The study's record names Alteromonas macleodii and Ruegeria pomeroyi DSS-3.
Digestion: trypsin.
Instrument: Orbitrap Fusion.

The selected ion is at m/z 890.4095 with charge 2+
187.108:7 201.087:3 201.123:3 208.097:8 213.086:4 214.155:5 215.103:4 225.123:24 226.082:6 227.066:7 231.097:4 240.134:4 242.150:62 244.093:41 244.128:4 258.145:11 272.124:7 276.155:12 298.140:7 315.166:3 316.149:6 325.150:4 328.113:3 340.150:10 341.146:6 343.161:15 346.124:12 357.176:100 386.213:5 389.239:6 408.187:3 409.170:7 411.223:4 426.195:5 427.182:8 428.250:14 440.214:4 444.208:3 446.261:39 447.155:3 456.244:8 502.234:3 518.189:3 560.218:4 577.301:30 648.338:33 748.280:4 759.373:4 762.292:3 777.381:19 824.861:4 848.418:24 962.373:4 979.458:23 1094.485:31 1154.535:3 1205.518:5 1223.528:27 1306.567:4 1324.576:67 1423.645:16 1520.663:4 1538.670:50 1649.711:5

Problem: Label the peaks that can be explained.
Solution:
m/z 276.155: y2 +EK
m/z 389.239: y3 +L
m/z 446.261: y4 +G
m/z 577.301: y5 +M
m/z 648.338: y6 +A
m/z 777.381: y7 +E
m/z 848.418: y8 +A
m/z 979.458: y9 +M
m/z 1094.485: y10 +D
m/z 1223.528: y11 +E
m/z 1324.576: y12 +T
m/z 1423.645: y13 +V
m/z 1538.670: y14 +D
m/z 242.150: b2 +IQ
m/z 357.176: b3 +D
m/z 456.244: b4 +V
m/z 258.145: y2-H2O
m/z 428.250: y4-H2O
m/z 759.373: y7-H2O
m/z 1205.518: y11-H2O
m/z 1306.567: y12-H2O
m/z 1520.663: y14-H2O
m/z 1649.711: y15-NH3
m/z 824.861: y15-H2O²⁺
m/z 225.123: b2-NH3
m/z 340.150: b3-NH3
m/z 214.155: a2
m/z 187.108: int(DV-CO)
m/z 201.087: int(AE)
m/z 201.123: int(VT)
m/z 213.086: int(TE-H2O)
m/z 215.103: int(DV)
m/z 231.097: int(TE)
m/z 244.093: int(QD)
m/z 272.124: int(AEA)
m/z 298.140: int(DVT-H2O)
m/z 316.149: int(DVT)
m/z 328.113: int(TED-H2O)
m/z 343.161: int(QDV)
m/z 346.124: int(TED)
m/z 444.208: int(QDVT)
m/z 447.155: int(EDMA)

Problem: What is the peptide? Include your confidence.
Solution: IQDVTEDMAEAMGLEK
Assignment confidence: very high, 99%